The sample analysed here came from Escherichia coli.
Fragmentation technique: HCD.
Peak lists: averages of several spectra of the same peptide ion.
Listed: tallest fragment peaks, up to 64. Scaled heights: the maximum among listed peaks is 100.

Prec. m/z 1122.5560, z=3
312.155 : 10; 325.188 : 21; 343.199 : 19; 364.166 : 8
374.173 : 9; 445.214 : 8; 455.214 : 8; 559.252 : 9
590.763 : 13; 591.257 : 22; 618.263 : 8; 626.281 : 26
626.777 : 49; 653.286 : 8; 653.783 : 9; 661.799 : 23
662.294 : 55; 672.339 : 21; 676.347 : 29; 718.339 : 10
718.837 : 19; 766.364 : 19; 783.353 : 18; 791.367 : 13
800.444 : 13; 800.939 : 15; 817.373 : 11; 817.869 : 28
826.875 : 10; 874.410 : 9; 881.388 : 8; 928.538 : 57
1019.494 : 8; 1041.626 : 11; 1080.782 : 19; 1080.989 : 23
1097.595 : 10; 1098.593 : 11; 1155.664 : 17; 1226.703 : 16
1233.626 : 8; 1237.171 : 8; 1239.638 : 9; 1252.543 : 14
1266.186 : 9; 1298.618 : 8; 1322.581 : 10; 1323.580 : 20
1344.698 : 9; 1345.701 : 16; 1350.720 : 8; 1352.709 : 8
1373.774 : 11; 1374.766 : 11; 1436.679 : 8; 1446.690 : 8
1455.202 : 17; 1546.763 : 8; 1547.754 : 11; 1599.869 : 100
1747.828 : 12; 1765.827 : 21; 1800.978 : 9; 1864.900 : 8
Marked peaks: 374.173: PEF internal; 445.214: PEFA internal; 455.214: PVEE internal; 591.257: b10²⁺; 618.263: b11-NH3²⁺; 626.777: b11²⁺; 653.286: b12-H2O²⁺; 653.783: b12-NH3²⁺; 662.294: b12²⁺; 718.837: b13²⁺; 766.364: b6; 783.353: b14²⁺; 800.939: y14²⁺; 817.869: b15-H2O²⁺; 826.875: b15²⁺; 874.410: b16-H2O²⁺; 881.388: b7; 928.538: y8; 1041.626: y9; 1252.543: b11; 1323.580: b12; 1374.766: y12; 1436.679: b13; 1446.690: b26²⁺; 1747.828: b16-H2O; 1765.827: b16; 1800.978: y16
Hits:
#1 HHQTYVN(deam)N(deam)ANAALESLPEFAN(deam)LPVEELITK - 0.50
#2 HHQTYVN(deam)NAN(deam)AALESLPEFAN(deam)LPVEELITK - 0.30
#3 HHQTYVNN(deam)AN(deam)AALESLPEFAN(deam)LPVEELITK - 0.05
Taxon: Escherichia coli